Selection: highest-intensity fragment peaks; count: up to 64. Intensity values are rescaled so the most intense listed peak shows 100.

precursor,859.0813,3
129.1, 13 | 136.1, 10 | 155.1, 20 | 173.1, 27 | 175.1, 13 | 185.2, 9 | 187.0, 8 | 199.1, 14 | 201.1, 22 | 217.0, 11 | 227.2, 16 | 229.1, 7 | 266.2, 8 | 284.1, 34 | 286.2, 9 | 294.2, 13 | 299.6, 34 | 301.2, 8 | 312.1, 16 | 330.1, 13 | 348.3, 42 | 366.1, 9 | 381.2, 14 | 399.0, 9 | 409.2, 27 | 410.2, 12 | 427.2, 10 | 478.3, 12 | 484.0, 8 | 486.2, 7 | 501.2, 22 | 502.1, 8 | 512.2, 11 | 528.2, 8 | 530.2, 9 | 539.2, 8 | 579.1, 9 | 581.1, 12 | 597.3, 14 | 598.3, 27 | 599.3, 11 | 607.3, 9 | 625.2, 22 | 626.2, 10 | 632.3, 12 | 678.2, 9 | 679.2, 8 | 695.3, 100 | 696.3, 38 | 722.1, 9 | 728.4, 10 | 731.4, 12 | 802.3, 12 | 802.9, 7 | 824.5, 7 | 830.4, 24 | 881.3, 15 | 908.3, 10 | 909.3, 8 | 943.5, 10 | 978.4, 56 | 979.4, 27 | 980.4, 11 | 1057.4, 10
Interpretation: none found

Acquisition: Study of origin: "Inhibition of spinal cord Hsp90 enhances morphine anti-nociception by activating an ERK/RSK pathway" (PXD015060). The sample was prepared from Mus musculus. The sample: material: spinal cord lysate; extract: SDS-PAGE gel slice, in-gel trypsin digest. Note that the instrument was Orbitrap Fusion Lumos. Expect fragment mass errors of up to 0.5 m/z.